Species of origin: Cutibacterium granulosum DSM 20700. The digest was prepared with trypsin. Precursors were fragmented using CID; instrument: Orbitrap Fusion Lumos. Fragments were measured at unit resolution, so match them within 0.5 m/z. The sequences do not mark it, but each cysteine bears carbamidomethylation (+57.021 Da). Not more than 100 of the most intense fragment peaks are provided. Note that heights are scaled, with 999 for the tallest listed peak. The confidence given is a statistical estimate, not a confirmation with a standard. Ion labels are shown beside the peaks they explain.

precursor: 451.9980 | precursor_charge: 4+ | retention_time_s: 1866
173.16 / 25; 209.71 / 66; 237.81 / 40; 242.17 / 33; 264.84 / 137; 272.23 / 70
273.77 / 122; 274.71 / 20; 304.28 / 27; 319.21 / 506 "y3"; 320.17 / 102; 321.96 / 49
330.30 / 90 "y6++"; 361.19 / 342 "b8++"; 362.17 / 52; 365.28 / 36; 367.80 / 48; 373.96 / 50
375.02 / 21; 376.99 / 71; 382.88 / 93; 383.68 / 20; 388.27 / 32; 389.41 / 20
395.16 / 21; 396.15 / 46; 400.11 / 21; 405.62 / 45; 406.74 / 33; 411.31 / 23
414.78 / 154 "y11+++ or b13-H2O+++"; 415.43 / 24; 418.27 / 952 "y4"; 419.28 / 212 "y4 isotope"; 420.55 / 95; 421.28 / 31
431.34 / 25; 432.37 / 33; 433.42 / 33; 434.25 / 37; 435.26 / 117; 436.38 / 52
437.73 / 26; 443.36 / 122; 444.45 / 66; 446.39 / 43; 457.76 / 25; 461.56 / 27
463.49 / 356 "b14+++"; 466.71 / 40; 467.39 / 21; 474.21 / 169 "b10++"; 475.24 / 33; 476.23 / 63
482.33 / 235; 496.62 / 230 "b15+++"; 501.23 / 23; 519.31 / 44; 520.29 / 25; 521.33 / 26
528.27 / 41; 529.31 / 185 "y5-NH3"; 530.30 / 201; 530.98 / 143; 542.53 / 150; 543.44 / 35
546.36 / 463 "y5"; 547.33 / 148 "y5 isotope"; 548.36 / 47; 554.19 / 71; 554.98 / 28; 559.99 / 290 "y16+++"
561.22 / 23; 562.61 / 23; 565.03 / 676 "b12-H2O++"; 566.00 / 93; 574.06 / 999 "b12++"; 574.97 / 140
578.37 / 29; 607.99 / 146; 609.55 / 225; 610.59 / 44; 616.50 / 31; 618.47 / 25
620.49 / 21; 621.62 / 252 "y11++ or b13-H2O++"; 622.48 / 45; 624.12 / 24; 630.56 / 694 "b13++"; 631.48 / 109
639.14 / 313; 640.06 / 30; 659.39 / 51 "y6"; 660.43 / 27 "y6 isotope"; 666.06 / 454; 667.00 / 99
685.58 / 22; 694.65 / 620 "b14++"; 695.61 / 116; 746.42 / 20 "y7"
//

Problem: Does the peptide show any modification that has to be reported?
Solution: No modification to report.

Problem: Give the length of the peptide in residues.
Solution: Length: 18 residues.

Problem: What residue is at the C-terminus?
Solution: Residue: lysine (K).

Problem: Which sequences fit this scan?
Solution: GAAHGLGRPELSLQVGDK
Confidence in the match: high
Competing matches: none found

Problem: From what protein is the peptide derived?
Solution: ATP-dependent DNA helicase (L860_01695, A0A9X5LUV9), residues 807 to 824; number of other genes with the same peptide: 1.